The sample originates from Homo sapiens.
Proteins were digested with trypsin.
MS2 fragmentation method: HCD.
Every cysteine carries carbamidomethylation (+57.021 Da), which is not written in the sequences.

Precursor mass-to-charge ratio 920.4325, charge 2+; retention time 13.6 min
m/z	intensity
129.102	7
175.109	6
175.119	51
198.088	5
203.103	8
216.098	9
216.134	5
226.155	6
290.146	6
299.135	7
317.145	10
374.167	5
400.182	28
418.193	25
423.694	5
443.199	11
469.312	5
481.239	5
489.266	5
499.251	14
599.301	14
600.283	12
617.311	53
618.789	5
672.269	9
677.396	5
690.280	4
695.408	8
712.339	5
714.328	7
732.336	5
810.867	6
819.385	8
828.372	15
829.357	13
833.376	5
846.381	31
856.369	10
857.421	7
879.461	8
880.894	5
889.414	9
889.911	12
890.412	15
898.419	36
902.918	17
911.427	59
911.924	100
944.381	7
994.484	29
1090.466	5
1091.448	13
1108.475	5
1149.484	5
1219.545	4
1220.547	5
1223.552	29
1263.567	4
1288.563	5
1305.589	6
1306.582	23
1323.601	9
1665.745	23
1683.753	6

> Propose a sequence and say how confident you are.
TTNTVSKFDNN(+0.98)GNRDR (confidence 0.99)

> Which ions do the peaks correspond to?
175.11 (a2), 175.12 (y1), 198.09 (int(TN-H2O)), 203.10 (b2), 216.10 (int(TN)), 216.13 (int(SK)), 290.15 (y2), 299.14 (b3-H2O), 317.15 (b3), 400.18 (b4-H2O), 418.19 (b4), 443.20 (int(N(+0.98)GNR)), 499.25 (b5-H2O), 599.30 (y5-H2O), 600.28 (y5-NH3), 617.31 (y5), 618.79 (y10^2), 714.33 (y6-H2O), 732.34 (y6), 810.87 (y14-NH3^2), 819.39 (y14^2), 828.37 (y7-H2O), 829.36 (y7-NH3), 833.38 (b15^2), 846.38 (y7), 879.46 (b8), 911.43 (parent-H2O^2), 911.92 (parent-NH3^2), 944.38 (y8-NH3), 994.48 (b9), 1090.47 (y9-H2O), 1091.45 (y9-NH3), 1108.48 (y9), 1219.55 (y10-NH3), 1220.55 (y10-NH3 13C), 1223.55 (b11), 1305.59 (y11-H2O), 1306.58 (y11-NH3), 1323.60 (y11), 1665.75 (b15)